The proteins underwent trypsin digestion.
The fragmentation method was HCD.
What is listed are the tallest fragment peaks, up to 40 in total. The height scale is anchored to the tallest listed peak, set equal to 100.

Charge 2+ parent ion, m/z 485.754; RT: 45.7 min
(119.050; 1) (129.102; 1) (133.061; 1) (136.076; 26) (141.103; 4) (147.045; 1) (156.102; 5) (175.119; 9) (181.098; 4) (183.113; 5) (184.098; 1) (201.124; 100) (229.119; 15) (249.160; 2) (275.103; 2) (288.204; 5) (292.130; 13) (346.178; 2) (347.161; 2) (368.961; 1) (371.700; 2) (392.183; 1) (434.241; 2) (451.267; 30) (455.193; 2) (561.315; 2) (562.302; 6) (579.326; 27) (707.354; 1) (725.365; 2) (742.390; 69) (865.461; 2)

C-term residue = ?
Arginine, R.

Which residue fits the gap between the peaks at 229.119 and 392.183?
Spacing 163.064 -> tyrosine (Y), residue mass 163.063.

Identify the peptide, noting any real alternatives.
- DIYQYLR: 99%

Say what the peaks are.
| m/z | ion |
|---|---|
| 136.076 | Imm-Y |
| 175.119 | y1 |
| 201.124 | a2 |
| 229.119 | b2 |
| 288.204 | y2 |
| 292.130 | int(YQ) |
| 371.700 | y5++ |
| 392.183 | b3 |
| 434.241 | y3-NH3 |
| 451.267 | y3 |
| 455.193 | int(YQY) |
| 561.315 | y4-H2O |
| 562.302 | y4-NH3 |
| 579.326 | y4 |
| 725.365 | y5-NH3 |
| 742.390 | y5 |

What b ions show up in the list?
b2 and b3.

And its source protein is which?
G2/mitotic-specific cyclin-B2 (CCNB2, O95067), residues 137 to 143.

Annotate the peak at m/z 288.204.
The m/z 288.204 peak is y2, meaning the last 2 residues (LR), charge 1+.

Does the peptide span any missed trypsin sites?
It has none.